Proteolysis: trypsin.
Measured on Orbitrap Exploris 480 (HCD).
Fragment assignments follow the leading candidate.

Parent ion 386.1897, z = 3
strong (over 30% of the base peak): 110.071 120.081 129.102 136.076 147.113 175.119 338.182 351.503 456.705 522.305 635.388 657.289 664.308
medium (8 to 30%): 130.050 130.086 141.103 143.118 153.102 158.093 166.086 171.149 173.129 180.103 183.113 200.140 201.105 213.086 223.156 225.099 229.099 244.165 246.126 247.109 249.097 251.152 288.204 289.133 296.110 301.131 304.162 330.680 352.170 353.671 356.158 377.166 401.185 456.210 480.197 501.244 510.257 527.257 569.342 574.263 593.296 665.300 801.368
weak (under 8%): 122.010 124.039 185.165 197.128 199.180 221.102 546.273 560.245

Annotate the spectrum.
110.071,immonium H
136.076,immonium Y
158.093,y1-NH3+
175.119,y1+
200.140,a2+
338.182,y2+
401.185,y5++
456.705,y6-NH3++
501.244,y3+
664.308,y4+
801.368,y5+

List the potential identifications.
NLQHYYYR [99%]

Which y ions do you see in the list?
y1, y2, y3, y4 and y5.

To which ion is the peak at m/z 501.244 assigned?
Peak at m/z 501.244, assigned y3+: the last 3 residues (YYR), charge 1+.

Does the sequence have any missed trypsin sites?
No, none.

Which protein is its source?
N-sulfoglucosamine sulfohydrolase (Sgsh, A0A8I5ZZ84), residues 426 to 433.